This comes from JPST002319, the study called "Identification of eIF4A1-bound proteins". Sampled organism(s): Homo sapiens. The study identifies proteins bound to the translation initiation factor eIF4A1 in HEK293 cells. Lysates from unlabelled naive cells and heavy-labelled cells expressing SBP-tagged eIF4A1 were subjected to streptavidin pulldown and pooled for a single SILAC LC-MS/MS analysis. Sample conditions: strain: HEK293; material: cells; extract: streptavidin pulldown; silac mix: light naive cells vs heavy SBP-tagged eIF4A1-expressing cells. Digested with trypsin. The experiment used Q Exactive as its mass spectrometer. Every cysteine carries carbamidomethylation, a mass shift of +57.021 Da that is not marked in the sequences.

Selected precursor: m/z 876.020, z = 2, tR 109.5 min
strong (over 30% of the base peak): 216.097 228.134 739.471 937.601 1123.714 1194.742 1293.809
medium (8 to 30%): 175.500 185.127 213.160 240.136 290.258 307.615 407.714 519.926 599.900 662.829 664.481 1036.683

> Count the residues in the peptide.
The peptide has 16 residues.

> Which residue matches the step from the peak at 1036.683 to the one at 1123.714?
The separation is 87.031, consistent with serine (S) at residue mass 87.032.

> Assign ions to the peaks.
185.127 (y_1+), 739.471 (y_6+), 937.601 (y_8+), 1036.683 (y_9+), 1123.714 (y_10+), 1194.742 (y_11+), 1293.809 (y_12+), 228.134 (b_2+), 216.097 (internal-NT)

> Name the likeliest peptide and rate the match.
LNTEVASVVVQLLSIR[Label:13C(6)15N(4)] [very strong, 99%]

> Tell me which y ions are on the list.
y1, y6, y8, y9, y10, y11 and y12.